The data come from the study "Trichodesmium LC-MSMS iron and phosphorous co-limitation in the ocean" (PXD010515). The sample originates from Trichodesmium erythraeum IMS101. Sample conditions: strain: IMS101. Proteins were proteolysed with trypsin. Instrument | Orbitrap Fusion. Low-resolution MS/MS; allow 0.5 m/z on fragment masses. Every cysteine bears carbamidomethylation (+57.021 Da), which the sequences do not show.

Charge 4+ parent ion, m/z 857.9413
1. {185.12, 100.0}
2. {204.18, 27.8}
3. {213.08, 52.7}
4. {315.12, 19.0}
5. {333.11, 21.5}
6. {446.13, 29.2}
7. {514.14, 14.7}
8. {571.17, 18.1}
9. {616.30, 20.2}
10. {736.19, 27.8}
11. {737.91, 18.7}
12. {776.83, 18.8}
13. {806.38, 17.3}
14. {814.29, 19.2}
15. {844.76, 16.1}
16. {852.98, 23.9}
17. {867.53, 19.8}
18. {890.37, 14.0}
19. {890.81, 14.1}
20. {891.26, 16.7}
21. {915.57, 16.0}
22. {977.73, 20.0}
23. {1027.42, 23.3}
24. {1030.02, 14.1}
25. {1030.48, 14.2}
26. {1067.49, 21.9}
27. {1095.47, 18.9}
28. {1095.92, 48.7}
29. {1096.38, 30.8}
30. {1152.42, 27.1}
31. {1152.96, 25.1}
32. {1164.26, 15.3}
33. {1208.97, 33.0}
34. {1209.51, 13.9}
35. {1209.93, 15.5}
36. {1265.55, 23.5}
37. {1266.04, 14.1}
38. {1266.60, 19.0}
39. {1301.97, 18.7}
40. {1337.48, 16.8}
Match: LVESAADDVIILHCLPAHRDEEITDAVIEGK 99%
Modified residues: only the fixed ones
Precursor error: +2.0 ppm
Matched intensity: 56%
Bonds covered: 14 of 30
Protein: Ornithine carbamoyltransferase (Tery_1323, Q116D0)
Taxon: Trichodesmium erythraeum
Neutral mass: 3427.736 Da
Residues the ladder does not order: L1-V2, S4-A6, D7-V9, C14-L15, P16-H18, R19-D25, A26-V27, G30-K31
Assigned peaks:
204.18,y2+
333.11,y3+
446.13,y4+
616.30,y6+
737.91,y13++
890.81,y16++
1027.42,y18++
1095.92,y19++
1152.42,y20++
1208.97,y21++
1265.55,y22++
1030.02,y28+++
213.08,b2+
571.17,b6+
315.12,y3-H2O+
814.29,y8-H2O+
185.12,a2+
806.38,y14++ or y21+++